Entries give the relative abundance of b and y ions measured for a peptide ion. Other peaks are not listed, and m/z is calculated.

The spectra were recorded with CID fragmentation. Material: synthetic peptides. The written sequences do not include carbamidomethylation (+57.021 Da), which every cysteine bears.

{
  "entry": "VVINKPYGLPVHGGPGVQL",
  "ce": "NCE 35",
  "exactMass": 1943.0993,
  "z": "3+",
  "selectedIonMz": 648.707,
  "peak_mz": [199.144,260.160,312.228,326.213,359.229,407.745,416.250,426.271,432.240,436.255,480.767,492.797,513.303,537.309,541.324,554.366,565.819,570.325,590.858,627.346,651.419,659.388,687.898,695.878,716.409,764.405,793.446,814.482,816.946,842.980,863.473,871.504,873.489,907.010,923.023,960.526,984.588,1073.610,1130.632,1180.709,1317.768,1431.811],
  "RelativeIntensity": [19,56,8,1,7,3,5,8,2,27,85,92,18,11,10,12,11,10,23,24,1,11,19,8,73,34,151,7,33,999,5,47,237,659,8,57,75,10,1,2,1,1],
  "assignment": ["b2","y2","b3","b6++","y3","b7++","y4","b4","y9++","b8++","y10++","b9++","y5","y11++","b10++","b5","y12++","y6","b11++","y7","b6","b12++","b13++","y14++","b14++","y8","b16++","b7","y16++","b17++","y9","b8","y17++","b18++","y18++","y10","b9","y11","y12","b11","b12","b14"]
}

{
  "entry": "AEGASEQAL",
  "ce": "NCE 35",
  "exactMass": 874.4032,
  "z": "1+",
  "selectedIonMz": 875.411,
  "peak_mz": [258.108,329.146,331.198,416.178,460.240,545.220,547.272,618.309,673.279,675.331,744.316,804.373],
  "RelativeIntensity": [17,30,38,79,28,105,61,19,463,187,999,16],
  "assignment": ["b3","b4","y3","b5","y4","b6","y5","y6","b7","y7","b8","y8"]
}

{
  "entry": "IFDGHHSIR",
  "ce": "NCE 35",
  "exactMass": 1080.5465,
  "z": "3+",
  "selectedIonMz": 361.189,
  "peak_mz": [144.605,188.121,256.651,261.160,285.637,288.203,325.180,353.691,354.167,375.235,376.187,433.208,454.225,512.294,570.267,649.353,706.374,707.326,794.358,821.401],
  "RelativeIntensity": [2,2,6,999,45,38,9,22,22,204,173,271,30,380,79,4,10,4,12,1],
  "assignment": ["y2++","y3++","y4++","b2","b5++","y2","y5++","y6++","b6++","y3","b3","b4","b8++","y4","b5","y5","y6","b6","b7","y7"]
}

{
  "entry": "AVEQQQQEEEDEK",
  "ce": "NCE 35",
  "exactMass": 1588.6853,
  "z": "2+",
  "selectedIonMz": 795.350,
  "peak_mz": [276.155,300.155,391.182,428.214,517.717,520.225,556.273,581.747,645.776,649.268,684.331,710.297,778.310,812.390,906.369,941.432,1034.427,1070.475,1162.486,1199.517,1290.544,1314.544,1419.587,1443.587],
  "RelativeIntensity": [164,56,351,129,18,485,307,107,650,669,395,999,949,171,806,282,840,296,641,319,263,246,121,183],
  "assignment": ["y2","b3","y3","b4","y8++","y4","b5","y9++","y10++","y5","b6","y11++","y6","b7","y7","b8","y8","b9","y9","b10","y10","b11","y11","b12"]
}